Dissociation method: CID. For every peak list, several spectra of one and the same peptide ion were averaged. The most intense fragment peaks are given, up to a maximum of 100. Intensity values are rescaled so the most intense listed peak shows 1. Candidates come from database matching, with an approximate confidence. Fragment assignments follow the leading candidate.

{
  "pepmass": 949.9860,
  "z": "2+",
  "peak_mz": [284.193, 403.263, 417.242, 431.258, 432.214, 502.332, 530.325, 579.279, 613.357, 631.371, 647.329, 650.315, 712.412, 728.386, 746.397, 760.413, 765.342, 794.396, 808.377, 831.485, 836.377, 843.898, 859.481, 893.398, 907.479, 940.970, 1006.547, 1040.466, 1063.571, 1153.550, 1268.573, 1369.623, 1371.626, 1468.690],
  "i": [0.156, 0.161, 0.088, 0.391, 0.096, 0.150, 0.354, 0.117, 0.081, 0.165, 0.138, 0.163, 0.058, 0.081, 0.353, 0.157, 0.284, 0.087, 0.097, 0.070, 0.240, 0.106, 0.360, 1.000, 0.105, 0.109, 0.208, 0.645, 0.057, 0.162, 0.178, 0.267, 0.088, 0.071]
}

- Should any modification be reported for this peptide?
  No modification to report.

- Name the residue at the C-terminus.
  R, that is, arginine.

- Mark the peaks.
  b3	284.19
a4	403.26
int VAFV	417.24
b4	431.26
y4	432.21
a5	502.33
b5	530.33
y5	579.28
b6-H2O	613.36
b6	631.37
y6	650.32
b7-H2O	728.39
b7	746.40
y7	765.34
y15(2+)	808.38
a8	831.49
y8	836.38
y16(2+)	843.90
b8	859.48
y9	893.40
prec-H2O(2+)	940.97
b9	1006.55
y10	1040.47
b10	1063.57
y11	1153.55
y12	1268.57
y13	1369.62
y14	1468.69

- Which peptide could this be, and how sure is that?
  LVAFVTDLFGADAFDAAR
Assignment confidence: 99%

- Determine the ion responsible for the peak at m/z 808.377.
  The peak at m/z 808.377 is assigned to y15(2+), which represents the last 15 residues (FVTDLFGADAFDAAR), charge 2+.